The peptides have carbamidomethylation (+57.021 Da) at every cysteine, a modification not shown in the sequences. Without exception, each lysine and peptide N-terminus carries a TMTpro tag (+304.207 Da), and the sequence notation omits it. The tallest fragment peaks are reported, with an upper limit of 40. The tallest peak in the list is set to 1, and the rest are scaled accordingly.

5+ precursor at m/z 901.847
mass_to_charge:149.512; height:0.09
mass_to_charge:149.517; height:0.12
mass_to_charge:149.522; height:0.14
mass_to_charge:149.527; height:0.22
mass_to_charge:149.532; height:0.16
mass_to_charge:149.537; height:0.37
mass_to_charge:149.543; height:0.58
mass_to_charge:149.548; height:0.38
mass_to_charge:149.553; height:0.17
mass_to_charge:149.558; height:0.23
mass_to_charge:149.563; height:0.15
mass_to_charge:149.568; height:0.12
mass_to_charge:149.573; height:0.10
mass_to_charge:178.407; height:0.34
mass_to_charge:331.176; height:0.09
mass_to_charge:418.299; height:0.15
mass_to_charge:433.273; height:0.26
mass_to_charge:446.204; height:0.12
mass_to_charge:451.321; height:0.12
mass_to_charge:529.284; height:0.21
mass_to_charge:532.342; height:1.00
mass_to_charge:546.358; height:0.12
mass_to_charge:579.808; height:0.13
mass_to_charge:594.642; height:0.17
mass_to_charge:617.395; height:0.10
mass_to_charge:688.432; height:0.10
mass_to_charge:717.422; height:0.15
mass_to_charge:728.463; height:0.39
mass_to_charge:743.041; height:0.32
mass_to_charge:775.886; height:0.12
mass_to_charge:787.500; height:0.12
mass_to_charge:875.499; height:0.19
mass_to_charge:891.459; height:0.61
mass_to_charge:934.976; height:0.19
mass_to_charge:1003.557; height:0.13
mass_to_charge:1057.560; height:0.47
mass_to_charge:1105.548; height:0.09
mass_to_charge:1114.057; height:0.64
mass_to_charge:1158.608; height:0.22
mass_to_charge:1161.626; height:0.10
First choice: QVPVM(ox)QGTGM(ox)QGASIQGGSQPGGFSPGQNQVTPQDHEK
Chance of being right: 0.90
Next best: none found
Formula: C177[13C]14H304N52[15N]4O65S2; Theoretical neutral mass: 4504.1997 Da; Explained intensity: 58%; Backbone bonds with an ion: 13 of 37; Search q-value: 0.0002; From protein: Cleavage stimulation factor subunit 2 (CSTF2, P33240); Residues: 500-537; Species: Homo sapiens; Observed mass: 4504.199 Da; Order not shown by the fragments: P3-V4, G7-T8, G9-Q20, P21-F24, P26-V31, P33-D35, H36-E37
Peak assignments: b1 433.273; internal PGGFS 446.204; y1 451.321; y6++ 529.284; b2 532.342; y7++ 579.808; y13+++ 594.642; y3 717.422; b4 728.463; y18+++ 743.041; b5 875.499; y13++ 891.459; y14++ 934.976; b6 1003.557; y6 1057.560; y18-NH3++ 1105.548; y18++ 1114.057; y7 1158.608; b8 1161.626

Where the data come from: Sample: Homo sapiens. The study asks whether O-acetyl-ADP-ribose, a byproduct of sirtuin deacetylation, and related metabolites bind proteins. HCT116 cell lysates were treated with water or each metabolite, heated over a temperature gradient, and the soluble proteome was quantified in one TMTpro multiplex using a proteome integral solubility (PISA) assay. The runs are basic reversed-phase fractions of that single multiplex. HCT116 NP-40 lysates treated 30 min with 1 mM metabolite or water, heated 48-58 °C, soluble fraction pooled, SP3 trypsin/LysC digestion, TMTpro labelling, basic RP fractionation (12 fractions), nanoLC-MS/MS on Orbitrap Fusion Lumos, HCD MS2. Experimental condition: strain: HCT116; material: cell lysate; extract: soluble fraction after 48-58 °C heat gradient; multiplexed treatments: water control, O-acetyl-ADP-ribose, ADP-ribose, nicotinamide, NAD, AMP (1 mM each). Proteins were digested with trypsin. Mass spectrometer: Orbitrap Fusion Lumos. Fragmentation method: HCD.